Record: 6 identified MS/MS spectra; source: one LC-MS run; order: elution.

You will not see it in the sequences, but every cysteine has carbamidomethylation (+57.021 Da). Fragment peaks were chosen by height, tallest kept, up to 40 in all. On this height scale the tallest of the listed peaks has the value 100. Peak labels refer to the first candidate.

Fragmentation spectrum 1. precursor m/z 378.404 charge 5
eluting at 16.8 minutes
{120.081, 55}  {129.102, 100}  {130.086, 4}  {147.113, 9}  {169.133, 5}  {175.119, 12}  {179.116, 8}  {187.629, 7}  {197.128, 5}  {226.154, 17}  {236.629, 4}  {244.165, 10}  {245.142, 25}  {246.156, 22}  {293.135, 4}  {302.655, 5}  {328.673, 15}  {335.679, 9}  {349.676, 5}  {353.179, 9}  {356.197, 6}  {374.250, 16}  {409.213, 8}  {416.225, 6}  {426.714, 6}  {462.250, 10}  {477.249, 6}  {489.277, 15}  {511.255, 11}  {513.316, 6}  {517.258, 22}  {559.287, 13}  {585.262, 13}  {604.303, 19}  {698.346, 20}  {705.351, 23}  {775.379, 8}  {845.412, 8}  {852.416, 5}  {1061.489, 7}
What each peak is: 175.119 = y1 | 246.156 = y2 | 374.250 = y3 | 187.629 = y3^2+ | 489.277 = y4 | 245.142 = y4^2+ | 604.303 = y5 | 302.655 = y5^2+ | 705.351 = y6 | 353.179 = y6^2+ | 852.416 = y7 | 426.714 = y7^2+ | 775.379 = y13^2+ | 517.258 = y13^3+ | 462.250 = b8^2+ | 179.116 = y3-NH3^2+ | 236.629 = y4-NH3^2+ | 226.154 = PK internal | 585.262 = PSRDE internal | 698.346 = PSRDEL internal | 120.081 = imm. F
Putative peptide: LPKPSRDELFTDDKAR 99%
Modified residues: none | Chemical formula: C82H134N24O27 | Backbone bonds with an ion: 9 of 15 | From protein: Carnitine O-palmitoyltransferase 2, mitochondrial (CPT2, P23786)

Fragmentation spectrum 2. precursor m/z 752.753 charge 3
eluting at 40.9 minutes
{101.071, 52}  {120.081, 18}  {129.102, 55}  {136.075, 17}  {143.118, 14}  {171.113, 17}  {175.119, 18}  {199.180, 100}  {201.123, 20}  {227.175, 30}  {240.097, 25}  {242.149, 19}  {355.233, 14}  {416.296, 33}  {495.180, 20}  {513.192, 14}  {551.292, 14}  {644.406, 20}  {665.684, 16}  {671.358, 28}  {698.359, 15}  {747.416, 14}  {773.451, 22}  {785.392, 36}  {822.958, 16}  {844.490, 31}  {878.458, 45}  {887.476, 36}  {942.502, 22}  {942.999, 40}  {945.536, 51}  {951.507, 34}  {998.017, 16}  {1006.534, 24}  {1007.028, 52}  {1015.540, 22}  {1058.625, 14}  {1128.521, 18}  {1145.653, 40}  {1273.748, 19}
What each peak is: 416.296 = y3 | 644.406 = y5 | 773.451 = y6 | 844.490 = y7 | 945.536 = y8 | 1058.625 = y9 | 1145.653 = y10 | 1273.748 = y11 | 822.958 = y14^2+ | 887.476 = y15^2+ | 951.507 = y16^2+ | 1015.540 = y17^2+ | 227.175 = b2 | 355.233 = b3 | 129.102 = y1-H2O | 942.502 = y16-H2O^2+ | 942.999 = y16-NH3^2+ | 1006.534 = y17-H2O^2+ | 1007.028 = y17-NH3^2+ | 199.180 = a2 | 201.123 = SL internal | 242.149 = LQ internal | 101.071 = imm. Q
Putative peptide: LLQQEEEIKSLTAEIDRLK 99%
Modified residues: none | Chemical formula: C98H170N26O34 | Backbone bonds with an ion: 12 of 18 | From protein: Arginine--tRNA ligase, cytoplasmic (RARS1, P54136)

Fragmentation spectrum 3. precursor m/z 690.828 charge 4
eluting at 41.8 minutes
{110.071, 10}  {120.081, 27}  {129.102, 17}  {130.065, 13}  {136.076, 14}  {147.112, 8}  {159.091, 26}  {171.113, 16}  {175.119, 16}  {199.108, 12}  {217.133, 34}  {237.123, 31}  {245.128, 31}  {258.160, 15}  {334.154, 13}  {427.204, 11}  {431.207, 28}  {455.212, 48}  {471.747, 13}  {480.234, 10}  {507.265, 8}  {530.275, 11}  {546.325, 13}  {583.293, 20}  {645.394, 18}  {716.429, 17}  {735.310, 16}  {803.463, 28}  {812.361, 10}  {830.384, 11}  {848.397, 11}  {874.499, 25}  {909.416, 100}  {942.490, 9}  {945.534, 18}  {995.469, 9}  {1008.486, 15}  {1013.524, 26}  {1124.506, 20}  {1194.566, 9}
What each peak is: 175.119 = y1 | 427.204 = y3 | 583.293 = y5 | 812.361 = y7 | 909.416 = y8 | 455.212 = y8^2+ | 1008.486 = y9 | 1194.566 = y10 | 480.234 = y12^3+ | 735.310 = b6 | 848.397 = b7 | 995.469 = b8 | 1124.506 = b9 | 830.384 = b7-H2O | 237.123 = a2 | 171.113 = PT-CO internal | 199.108 = PT internal | 217.133 = PF-CO internal | 245.128 = PF internal | 334.154 = FW internal | 431.207 = PFW internal | 530.275 = PFWV internal | 110.071 = imm. H | 120.081 = imm. F | 136.076 = imm. Y | 159.091 = imm. W
Putative peptide: TYMTHTIFEPTPFWVPNN[Deamidated]GVHDR 90%; TYMTHTIFEPTPFWVPN[Deamidated]NGVHDR 5%
These differ only in where the modification sits.
Modified residues: deamidation on N18 | Chemical formula: C127H178N32O36S | Backbone bonds with an ion: 12 of 22 | From protein: Beta-galactosidase-1-like protein (GLB1L, Q6UWU2)

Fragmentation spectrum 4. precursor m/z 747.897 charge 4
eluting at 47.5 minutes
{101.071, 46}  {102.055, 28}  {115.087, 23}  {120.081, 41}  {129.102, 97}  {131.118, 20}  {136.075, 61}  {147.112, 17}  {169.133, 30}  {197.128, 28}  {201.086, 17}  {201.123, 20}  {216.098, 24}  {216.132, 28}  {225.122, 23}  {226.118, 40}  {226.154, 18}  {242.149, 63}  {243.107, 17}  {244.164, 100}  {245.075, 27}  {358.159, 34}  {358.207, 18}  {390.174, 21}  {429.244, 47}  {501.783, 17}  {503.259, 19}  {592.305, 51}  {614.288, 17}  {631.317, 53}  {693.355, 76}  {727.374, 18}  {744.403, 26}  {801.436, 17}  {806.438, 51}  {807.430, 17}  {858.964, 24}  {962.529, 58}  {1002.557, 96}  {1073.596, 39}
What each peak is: 147.112 = y1 | 244.164 = y2 | 429.244 = y4 | 592.305 = y5 | 693.355 = y6 | 806.438 = y7 | 1002.557 = y9 | 501.783 = y9^2+ | 1073.596 = y10 | 858.964 = y16^2+ | 242.149 = b2 | 503.259 = b4 | 631.317 = b5 | 744.403 = b6 | 129.102 = y1-H2O | 226.154 = y2-H2O | 225.122 = b2-NH3 | 614.288 = b5-NH3 | 727.374 = b6-NH3 | 169.133 = PV-CO internal | 197.128 = PV internal | 201.086 = AE internal | 201.123 = LS internal | 216.098 = SQ internal | 216.132 = SK internal | 226.118 = QP internal | 243.107 = NQ internal | 245.075 = DE internal | 358.159 = ELD internal | 358.207 = ASKA internal | 390.174 = QFN internal | 101.071 = imm. Q | 102.055 = imm. E | 120.081 = imm. F | 136.075 = imm. Y
Putative peptide: LQFNQLSQAELDELASKAPVLTYGQPK 99%
Modified residues: none | Chemical formula: C134H214N34O43 | Backbone bonds with an ion: 13 of 26 | From protein: EF-hand domain-containing protein 1 (EFHC1, Q5JVL4)

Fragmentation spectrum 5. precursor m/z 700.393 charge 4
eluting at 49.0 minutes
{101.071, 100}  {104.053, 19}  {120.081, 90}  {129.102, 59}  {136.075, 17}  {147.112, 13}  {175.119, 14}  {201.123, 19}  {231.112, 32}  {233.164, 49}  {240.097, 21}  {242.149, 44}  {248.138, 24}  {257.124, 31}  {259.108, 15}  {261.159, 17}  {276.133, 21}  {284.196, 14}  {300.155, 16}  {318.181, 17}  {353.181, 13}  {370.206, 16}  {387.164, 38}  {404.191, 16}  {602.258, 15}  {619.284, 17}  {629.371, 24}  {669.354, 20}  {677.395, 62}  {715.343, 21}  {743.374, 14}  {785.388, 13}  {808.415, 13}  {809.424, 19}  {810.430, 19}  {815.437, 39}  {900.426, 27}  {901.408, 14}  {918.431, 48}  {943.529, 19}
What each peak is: 175.119 = y1 | 629.371 = y6 | 815.437 = y8 | 943.529 = y9 | 677.395 = y13^2+ | 261.159 = b2 | 318.181 = b3 | 233.164 = a2 | 284.196 = GLL internal | 104.053 = imm. M | 120.081 = imm. F
Putative peptide: LFGLLVKDIEAMDPSILKGEPATGKR 90%
Modified residues: none | Chemical formula: C126H212N32O37S | Backbone bonds with an ion: 7 of 25 | From protein: Vesicle-fusing ATPase (NSF, P46459)

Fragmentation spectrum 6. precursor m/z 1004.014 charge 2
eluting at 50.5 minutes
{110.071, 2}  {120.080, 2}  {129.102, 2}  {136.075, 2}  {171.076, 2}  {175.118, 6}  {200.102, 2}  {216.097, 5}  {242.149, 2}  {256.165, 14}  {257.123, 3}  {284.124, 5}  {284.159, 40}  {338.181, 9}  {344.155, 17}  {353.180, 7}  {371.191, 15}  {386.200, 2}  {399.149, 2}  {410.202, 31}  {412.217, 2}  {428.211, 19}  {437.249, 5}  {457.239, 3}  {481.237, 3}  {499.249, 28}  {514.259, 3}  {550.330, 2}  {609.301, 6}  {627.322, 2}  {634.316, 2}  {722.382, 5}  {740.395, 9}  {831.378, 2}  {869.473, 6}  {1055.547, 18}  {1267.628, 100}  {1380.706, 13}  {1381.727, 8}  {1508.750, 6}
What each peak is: 175.118 = y1 | 338.181 = y2 | 437.249 = y3 | 550.330 = y4 | 869.473 = y7 | 1055.547 = y9 | 1267.628 = y11 | 634.316 = y11^2+ | 1380.706 = y12 | 1508.750 = y13 | 171.076 = b2 | 284.159 = b3 | 371.191 = b4 | 428.211 = b5 | 499.249 = b6 | 740.395 = b8 | 353.180 = b4-H2O | 410.202 = b5-H2O | 481.237 = b6-H2O | 609.301 = b7-H2O | 722.382 = b8-H2O | 256.165 = a3 | 200.102 = AQ internal | 216.097 = SGA internal | 242.149 = QI internal | 257.123 = GAQ internal | 344.155 = SGAQ internal | 399.149 = PDGE internal | 120.080 = imm. F | 136.075 = imm. Y
Putative peptide: [Acetyl]-AGLSGAQIPDGEFTALVYR 99%
Modified residues: acetylation on the N-terminus | Chemical formula: C90H139N23O29 | Backbone bonds with an ion: 13 of 18 | From protein: Intraflagellar transport protein 70A (IFT70A, Q86WT1)

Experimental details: Taxonomy: Homo sapiens. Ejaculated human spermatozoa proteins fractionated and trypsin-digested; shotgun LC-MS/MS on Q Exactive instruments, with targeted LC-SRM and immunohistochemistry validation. Experimental condition: material: ejaculated spermatozoa. Proteolysis: trypsin. MS/MS fragmentation: HCD.